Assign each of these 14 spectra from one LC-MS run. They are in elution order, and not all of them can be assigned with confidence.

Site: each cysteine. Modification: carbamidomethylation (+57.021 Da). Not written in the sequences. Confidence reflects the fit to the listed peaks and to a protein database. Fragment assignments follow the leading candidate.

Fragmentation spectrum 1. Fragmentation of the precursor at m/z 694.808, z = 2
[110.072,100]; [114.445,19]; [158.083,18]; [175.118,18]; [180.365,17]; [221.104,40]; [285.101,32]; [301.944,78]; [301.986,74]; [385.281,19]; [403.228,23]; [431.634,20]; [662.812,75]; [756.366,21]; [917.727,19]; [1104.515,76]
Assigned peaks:
m/z 110.072: immonium H
m/z 1104.515: y9
m/z 662.812: precursor-64^2
m/z 221.104: b2-64
m/z 285.101: b2
m/z 403.228: y3
m/z 175.118: y1
Assignment: HM[Oxidation]EELTNDVER
Confidence: probable, 90%

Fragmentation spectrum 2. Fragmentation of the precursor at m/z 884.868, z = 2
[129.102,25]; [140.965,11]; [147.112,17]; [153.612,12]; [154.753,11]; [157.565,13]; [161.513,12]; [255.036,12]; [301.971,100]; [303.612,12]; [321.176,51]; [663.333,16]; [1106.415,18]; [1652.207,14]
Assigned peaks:
m/z 321.176: y3
m/z 129.102: y1-18
m/z 1106.415: b9
m/z 147.112: y1
m/z 663.333: y6
Assignment: RDELDCSDDINDSSK
Confidence: uncertain, 60%
Lower-ranked matches: other (uncertain, 40%)

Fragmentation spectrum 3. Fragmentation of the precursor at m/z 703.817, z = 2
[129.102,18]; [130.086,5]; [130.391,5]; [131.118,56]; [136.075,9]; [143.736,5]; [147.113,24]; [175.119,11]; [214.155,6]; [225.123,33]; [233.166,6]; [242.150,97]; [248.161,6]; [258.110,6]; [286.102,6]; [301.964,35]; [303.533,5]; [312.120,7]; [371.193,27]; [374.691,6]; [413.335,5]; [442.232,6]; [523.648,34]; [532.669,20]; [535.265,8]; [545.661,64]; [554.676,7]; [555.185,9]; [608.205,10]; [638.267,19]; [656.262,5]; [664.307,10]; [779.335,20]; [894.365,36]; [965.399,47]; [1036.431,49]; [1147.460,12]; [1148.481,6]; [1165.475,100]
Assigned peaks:
m/z 1165.475: y10
m/z 242.150: b2
m/z 1036.431: y9
m/z 965.399: y8
m/z 894.365: y7
m/z 225.123: b2-17
m/z 371.193: b3
m/z 779.335: y6
m/z 638.267: y11-18^2
m/z 1147.460: y10-18
m/z 175.119: y1
m/z 664.307: y5
m/z 535.265: y4
m/z 442.232: b4
m/z 258.110: internal QE
m/z 214.155: a2
Assignment: LQEAADDECSLR
Confidence: secure, 99%

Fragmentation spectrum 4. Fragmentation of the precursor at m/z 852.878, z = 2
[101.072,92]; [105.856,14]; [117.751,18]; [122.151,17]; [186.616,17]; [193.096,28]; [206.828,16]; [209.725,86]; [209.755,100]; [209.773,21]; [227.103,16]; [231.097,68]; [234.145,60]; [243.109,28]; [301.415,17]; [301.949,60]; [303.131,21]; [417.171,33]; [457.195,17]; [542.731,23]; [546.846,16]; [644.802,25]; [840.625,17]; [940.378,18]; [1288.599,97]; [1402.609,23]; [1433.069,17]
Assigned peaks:
m/z 1288.599: y10
m/z 101.072: immonium Q
m/z 231.097: b2
m/z 234.145: y2
m/z 644.802: y10^2
Assignment: TEEGQKLFDEM[Oxidation]M[Oxidation]SK
Confidence: uncertain, 60%
Lower-ranked matches: other (uncertain, 40%)

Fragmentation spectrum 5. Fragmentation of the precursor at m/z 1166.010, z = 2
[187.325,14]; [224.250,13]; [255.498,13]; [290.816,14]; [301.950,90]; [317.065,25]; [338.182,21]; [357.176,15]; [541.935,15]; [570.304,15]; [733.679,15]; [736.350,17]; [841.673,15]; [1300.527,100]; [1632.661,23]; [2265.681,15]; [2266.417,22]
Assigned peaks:
m/z 1300.527: b12-18
m/z 1632.661: y13
m/z 736.350: y6
m/z 357.176: b4
Assignment: GEGLQTIDM[Oxidation]NQDNYM[Oxidation]EEALK
Confidence: uncertain, 60%
Lower-ranked matches: other (uncertain, 40%)

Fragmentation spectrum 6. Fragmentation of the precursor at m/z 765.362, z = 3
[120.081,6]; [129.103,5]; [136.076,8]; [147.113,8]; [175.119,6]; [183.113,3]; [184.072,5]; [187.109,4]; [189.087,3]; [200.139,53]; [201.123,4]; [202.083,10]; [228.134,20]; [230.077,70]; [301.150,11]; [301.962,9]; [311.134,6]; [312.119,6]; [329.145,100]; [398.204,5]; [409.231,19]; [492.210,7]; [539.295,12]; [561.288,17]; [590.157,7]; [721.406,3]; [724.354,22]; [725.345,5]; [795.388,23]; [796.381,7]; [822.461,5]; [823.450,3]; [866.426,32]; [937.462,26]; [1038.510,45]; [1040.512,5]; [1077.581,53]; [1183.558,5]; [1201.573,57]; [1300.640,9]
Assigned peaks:
m/z 1077.581: y10
m/z 200.139: a2
m/z 228.134: b2
m/z 409.231: y3
m/z 539.295: y10^2
m/z 301.150: internal TAQ
m/z 175.119: y1
m/z 822.461: y7
m/z 398.204: b4-18
m/z 721.406: y6
Assignment: NISTVDDDDEIPSATAQLPHR
Confidence: probable, 90%
Further peaks fit a co-eluting peptide: NDVYTAAAYGDLEK, charge 2, m/z 765.36; its peaks: y1 147.113, b2 230.077, b3 329.145, b4 492.210, y5 561.288, y6 724.354, y7 795.388, y8 866.426, y9 937.462, y10 1038.510, y11 1201.573, y12 1300.640

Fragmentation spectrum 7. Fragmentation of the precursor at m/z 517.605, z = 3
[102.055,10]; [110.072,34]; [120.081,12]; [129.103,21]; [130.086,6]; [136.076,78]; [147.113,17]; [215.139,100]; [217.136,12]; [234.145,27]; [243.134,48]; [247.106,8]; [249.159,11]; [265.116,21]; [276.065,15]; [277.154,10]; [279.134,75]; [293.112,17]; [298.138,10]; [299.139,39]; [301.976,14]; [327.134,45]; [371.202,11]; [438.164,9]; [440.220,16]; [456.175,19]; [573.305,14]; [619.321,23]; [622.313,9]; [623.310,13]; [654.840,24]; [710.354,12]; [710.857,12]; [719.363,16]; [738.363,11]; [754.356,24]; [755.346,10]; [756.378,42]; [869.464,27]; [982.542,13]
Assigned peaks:
m/z 215.139: a2
m/z 136.076: immonium Y
m/z 243.134: b2
m/z 327.134: internal YY
m/z 756.378: y6
m/z 299.139: internal YY-28
m/z 110.072: immonium H
m/z 234.145: y2
m/z 869.464: y7
m/z 654.840: y10^2
m/z 619.321: y5
m/z 129.103: y1-18
m/z 265.116: internal EY-28
m/z 456.175: internal EYY
m/z 293.112: internal EY
m/z 147.113: y1
m/z 719.363: y11^2
m/z 440.220: internal YYL
m/z 573.305: y9^2
m/z 982.542: y8
m/z 120.081: immonium F
m/z 710.857: y11-18^2+i
m/z 710.354: y11-18^2
m/z 249.159: internal YL-28
m/z 371.202: y3
m/z 738.363: y6-18
m/z 277.154: internal YL
m/z 102.055: immonium E
m/z 438.164: internal EYY-18
m/z 130.086: y1-17
Assignment: IEYYLLHTFHSK
Confidence: secure, 99%

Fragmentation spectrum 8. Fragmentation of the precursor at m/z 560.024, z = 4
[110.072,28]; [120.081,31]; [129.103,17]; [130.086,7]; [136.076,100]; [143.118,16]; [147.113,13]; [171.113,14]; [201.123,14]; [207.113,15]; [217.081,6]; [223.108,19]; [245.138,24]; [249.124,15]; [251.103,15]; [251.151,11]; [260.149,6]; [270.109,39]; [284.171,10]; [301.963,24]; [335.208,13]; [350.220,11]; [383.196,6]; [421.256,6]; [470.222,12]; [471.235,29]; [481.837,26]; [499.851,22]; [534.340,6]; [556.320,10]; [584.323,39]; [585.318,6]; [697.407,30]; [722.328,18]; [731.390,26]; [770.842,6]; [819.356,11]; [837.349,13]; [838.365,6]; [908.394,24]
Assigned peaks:
m/z 136.076: immonium Y
m/z 270.109: internal PGD
m/z 584.323: b5
m/z 697.407: b6
m/z 471.235: b4
m/z 110.072: immonium H
m/z 908.394: y7
m/z 223.108: internal SY-28
m/z 722.328: y5
m/z 129.103: y1-18
m/z 143.118: internal AV-28
m/z 207.113: a2
m/z 251.103: internal SY
m/z 201.123: internal LS
m/z 171.113: internal AV
m/z 147.113: y1
m/z 837.349: y6
m/z 470.222: internal PGDLS
m/z 251.151: internal HL
m/z 819.356: y6-18
m/z 350.220: internal VHL
m/z 284.171: y2
m/z 130.086: y1-17
m/z 421.256: internal AVHL
m/z 383.196: internal LPGD
m/z 770.842: y13^2
Assignment: YAVHLLPGDLSYADYM[Oxidation]QHK
Confidence: probable, 90%

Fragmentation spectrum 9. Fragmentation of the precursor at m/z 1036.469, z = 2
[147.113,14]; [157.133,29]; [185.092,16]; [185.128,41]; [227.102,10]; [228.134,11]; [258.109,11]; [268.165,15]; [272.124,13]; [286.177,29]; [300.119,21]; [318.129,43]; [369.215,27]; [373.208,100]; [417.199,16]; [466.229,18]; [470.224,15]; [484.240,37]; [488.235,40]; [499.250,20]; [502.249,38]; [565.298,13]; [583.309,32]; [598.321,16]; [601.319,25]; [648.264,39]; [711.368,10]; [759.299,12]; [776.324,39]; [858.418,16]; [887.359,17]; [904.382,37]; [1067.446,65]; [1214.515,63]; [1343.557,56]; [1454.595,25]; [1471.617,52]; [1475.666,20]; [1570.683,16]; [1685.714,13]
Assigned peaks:
m/z 373.208: y3
m/z 1067.446: y8
m/z 1214.515: y9
m/z 1343.557: y10
m/z 1471.617: y11
m/z 318.129: internal TTD
m/z 185.128: b2
m/z 488.235: y4
m/z 776.324: y6
m/z 648.264: y5
m/z 502.249: b5
m/z 484.240: b5-18
m/z 904.382: y7
m/z 583.309: b6-18
m/z 157.133: a2
m/z 286.177: b3
m/z 369.215: b4-18
m/z 601.319: b6
m/z 1454.595: y11-17
m/z 300.119: internal TTD-18
m/z 887.359: y7-17
m/z 1570.683: y12
m/z 858.418: b8
m/z 417.199: internal TTDV
m/z 470.224: y4-18
m/z 268.165: b3-18
m/z 147.113: y1
m/z 1685.714: y13
m/z 759.299: y6-17
m/z 228.134: internal VQ
m/z 258.109: internal QE
m/z 711.368: b7-18
m/z 227.102: internal PE
Assignment: ALTTDVQEFYQQCDPEK
Confidence: secure, 99%

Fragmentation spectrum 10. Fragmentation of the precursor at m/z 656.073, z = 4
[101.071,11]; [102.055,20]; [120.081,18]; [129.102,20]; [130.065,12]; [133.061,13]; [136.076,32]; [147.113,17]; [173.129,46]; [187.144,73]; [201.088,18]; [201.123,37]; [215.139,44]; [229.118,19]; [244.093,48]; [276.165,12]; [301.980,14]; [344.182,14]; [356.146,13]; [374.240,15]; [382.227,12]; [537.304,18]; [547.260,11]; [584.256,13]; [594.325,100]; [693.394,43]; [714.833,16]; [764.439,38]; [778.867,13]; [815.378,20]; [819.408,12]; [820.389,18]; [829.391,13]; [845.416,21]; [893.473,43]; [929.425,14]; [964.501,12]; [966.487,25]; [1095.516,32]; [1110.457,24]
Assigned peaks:
m/z 594.325: y6
m/z 244.093: internal DQ
m/z 893.473: y9
m/z 693.394: y7
m/z 201.123: internal LD-28
m/z 136.076: immonium Y
m/z 845.416: b7
m/z 129.102: y1-18
m/z 102.055: immonium E
m/z 229.118: internal LD
m/z 537.304: y5
m/z 820.389: b14-18^2
m/z 201.088: internal AE
m/z 147.113: y1
m/z 714.833: b12^2
m/z 374.240: y4
m/z 929.425: b16^2
m/z 829.391: b14^2
m/z 778.867: b13^2
m/z 356.146: internal PEE
m/z 584.256: internal PEELD
m/z 101.071: immonium Q
Assignment: GKDKEWTPEELDQTAEAVGYGAVK
Confidence: probable, 90%

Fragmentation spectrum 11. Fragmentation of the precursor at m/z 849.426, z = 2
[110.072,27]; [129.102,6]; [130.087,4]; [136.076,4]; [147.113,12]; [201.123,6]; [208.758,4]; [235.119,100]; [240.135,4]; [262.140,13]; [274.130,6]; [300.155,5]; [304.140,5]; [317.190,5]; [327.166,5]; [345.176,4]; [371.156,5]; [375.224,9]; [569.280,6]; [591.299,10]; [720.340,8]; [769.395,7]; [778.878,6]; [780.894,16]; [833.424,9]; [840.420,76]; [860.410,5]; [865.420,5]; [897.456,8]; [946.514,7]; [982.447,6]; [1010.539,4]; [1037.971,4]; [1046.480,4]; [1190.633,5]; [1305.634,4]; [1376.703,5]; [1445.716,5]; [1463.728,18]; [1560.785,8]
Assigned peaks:
m/z 235.119: b2
m/z 840.420: precursor-18^2
m/z 110.072: immonium H
m/z 1463.728: y13
m/z 780.894: y14^2
m/z 262.140: y2
m/z 147.113: y1
m/z 591.299: y5
m/z 375.224: y3
m/z 833.424: y7
m/z 720.340: y6
m/z 1560.785: y14
m/z 946.514: y8
m/z 129.102: y1-18
m/z 304.140: b3-18
m/z 1445.716: y13-18
m/z 1376.703: y12
m/z 371.156: internal PSAD
m/z 1190.633: y10
m/z 865.420: b8
m/z 130.087: y1-17
Assignment: HPSADMLLLESELDK
Confidence: secure, 99%

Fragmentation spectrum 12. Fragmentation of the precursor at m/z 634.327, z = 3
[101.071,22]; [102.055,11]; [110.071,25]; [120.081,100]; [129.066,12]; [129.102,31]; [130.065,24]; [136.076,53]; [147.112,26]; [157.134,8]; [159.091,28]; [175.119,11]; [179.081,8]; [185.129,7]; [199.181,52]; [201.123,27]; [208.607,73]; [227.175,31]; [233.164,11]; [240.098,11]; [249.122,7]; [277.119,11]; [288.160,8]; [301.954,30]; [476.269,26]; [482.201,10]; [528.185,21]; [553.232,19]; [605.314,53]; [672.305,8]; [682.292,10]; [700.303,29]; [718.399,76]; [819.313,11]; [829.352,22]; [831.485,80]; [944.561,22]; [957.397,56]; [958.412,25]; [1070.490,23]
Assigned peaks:
m/z 120.081: immonium F
m/z 831.485: y7
m/z 718.399: y6
m/z 957.397: b8
m/z 605.314: y5
m/z 199.181: internal IL-28
m/z 129.102: y1-18
m/z 227.175: internal IL
m/z 700.303: b6
m/z 201.123: internal SL
m/z 147.112: y1
m/z 476.269: y4
m/z 110.071: immonium H
m/z 1070.490: b9
m/z 944.561: y8
m/z 829.352: b7
m/z 101.071: immonium Q
m/z 553.232: b5
m/z 277.119: b5^2
m/z 102.055: a1
m/z 682.292: b6-18
m/z 482.201: b4
m/z 672.305: a6
Assignment: ESHQAFEQILIESLEK
Confidence: secure, 99%

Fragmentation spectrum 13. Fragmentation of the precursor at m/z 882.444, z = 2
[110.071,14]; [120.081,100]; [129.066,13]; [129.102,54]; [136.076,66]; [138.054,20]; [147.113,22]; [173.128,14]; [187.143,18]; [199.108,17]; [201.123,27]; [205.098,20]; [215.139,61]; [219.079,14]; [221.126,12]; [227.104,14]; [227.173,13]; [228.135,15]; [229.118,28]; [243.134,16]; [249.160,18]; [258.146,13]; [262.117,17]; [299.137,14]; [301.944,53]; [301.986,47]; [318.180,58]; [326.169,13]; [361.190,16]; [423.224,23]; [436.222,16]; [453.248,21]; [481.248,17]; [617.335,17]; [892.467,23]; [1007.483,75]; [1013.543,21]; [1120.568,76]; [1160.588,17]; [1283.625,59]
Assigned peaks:
m/z 120.081: immonium F
m/z 1120.568: y9
m/z 1007.483: y8
m/z 136.076: immonium Y
m/z 215.139: internal LT
m/z 1283.625: y10
m/z 318.180: b3
m/z 229.118: internal ID
m/z 201.123: internal ID-28
m/z 892.467: y7
m/z 453.248: a4
m/z 205.098: b2
m/z 187.143: internal LT-28
m/z 617.335: y5
m/z 481.248: b4
m/z 228.135: internal NL
Assignment: FGLYYIDFQNNLTR
Confidence: secure, 99%

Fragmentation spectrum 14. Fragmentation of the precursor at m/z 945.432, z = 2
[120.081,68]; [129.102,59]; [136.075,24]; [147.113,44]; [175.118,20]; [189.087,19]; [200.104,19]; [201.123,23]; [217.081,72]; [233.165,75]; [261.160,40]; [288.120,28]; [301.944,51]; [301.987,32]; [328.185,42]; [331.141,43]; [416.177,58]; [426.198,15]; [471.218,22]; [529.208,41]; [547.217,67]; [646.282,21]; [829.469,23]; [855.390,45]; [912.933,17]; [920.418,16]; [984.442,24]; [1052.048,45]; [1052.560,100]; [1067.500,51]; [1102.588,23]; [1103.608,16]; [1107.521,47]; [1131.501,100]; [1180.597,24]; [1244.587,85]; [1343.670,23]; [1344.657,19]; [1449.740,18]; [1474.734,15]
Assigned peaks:
m/z 1131.501: y9
m/z 1244.587: y10
m/z 233.165: internal IF-28
m/z 217.081: b2
m/z 120.081: immonium F
m/z 547.217: b5
m/z 129.102: y1-18
m/z 416.177: b4
m/z 1067.500: y9-64
m/z 855.390: y7
m/z 147.113: y1
m/z 331.141: internal AQM
m/z 529.208: b5-18
m/z 261.160: internal IF
m/z 288.120: b3
m/z 984.442: y8
m/z 646.282: b6
m/z 200.104: internal AQ
m/z 189.087: a2
Assignment: SEAQMVIFEAM[Oxidation]DDLFK
Confidence: probable, 90%

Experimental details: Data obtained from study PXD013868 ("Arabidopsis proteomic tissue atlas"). The origin of the sample is Arabidopsis thaliana. Atlas of the proteome and phosphoproteome of 30 tissues of Arabidopsis thaliana Col-0, with protein complex profiling by size-exclusion chromatography in leaf, flower and root, and a seed protein chase experiment with cycloheximide or MG132 over 8 to 24 h. Each sample was deeply fractionated offline, so runs are fractions of samples. Tissues homogenized, trypsin digested; full proteome fractionated by hydrophilic strong anion exchange (24 fractions), phosphopeptides IMAC-enriched and basic RP fractionated; native SEC (Superose 6, 80 fractions); DDA on Q Exactive HF. Experimental condition: strain: Columbia-0; genotype: wild type. The digest was prepared with trypsin. Setup: Q Exactive HF, HCD.